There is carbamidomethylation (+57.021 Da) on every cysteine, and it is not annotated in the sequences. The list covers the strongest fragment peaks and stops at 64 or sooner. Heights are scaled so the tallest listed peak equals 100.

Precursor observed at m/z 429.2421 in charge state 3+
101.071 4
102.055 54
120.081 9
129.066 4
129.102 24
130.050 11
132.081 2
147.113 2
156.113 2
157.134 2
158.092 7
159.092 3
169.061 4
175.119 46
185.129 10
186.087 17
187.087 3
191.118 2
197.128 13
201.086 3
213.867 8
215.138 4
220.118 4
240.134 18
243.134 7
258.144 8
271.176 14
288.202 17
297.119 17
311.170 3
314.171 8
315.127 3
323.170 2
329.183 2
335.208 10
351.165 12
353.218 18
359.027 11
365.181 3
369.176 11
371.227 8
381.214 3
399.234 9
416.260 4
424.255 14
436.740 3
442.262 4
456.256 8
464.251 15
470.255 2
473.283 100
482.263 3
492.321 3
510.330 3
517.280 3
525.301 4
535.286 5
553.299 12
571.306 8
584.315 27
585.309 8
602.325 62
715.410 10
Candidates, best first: {"EKLAELEGQLR": "confident"}
PTMs: none
Formula: C55H96N16O19
Theoretical neutral mass: 1284.7038 Da
Precursor mass error: +0.5 ppm
Matched intensity: 72%
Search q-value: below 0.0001
Source protein: Myosin motor domain-containing protein (DPMN_026642, A0A9D4RDQ0)
Fragment assignments: 175.119 is y1; 288.202 is y2; 416.260 is y3; 473.283 is y4; 602.325 is y5; 715.410 is y6; 258.144 is b2; 371.227 is b3; 442.262 is b4; 571.306 is b5; 158.092 is y1-NH3; 271.176 is y2-NH3; 399.234 is y3-NH3; 456.256 is y4-NH3; 584.315 is y5-H2O; 240.134 is b2-H2O; 353.218 is b3-H2O; 424.255 is b4-H2O; 553.299 is b5-H2O; 102.055 is a1; 157.134 is int LA-CO; 185.129 is int LA; 186.087 is int GQ; 201.086 is int AE; 215.138 is int EL-CO; 243.134 is int EL; 297.119 is int EGQ-H2O; 314.171 is int LAE; 315.127 is int EGQ; 101.071 is imm Q

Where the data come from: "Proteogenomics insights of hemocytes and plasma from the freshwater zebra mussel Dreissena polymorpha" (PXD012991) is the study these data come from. Source organism: Dreissena polymorpha. The protein sample was treated with trypsin for digestion. The experiment used Q Exactive as its mass spectrometer.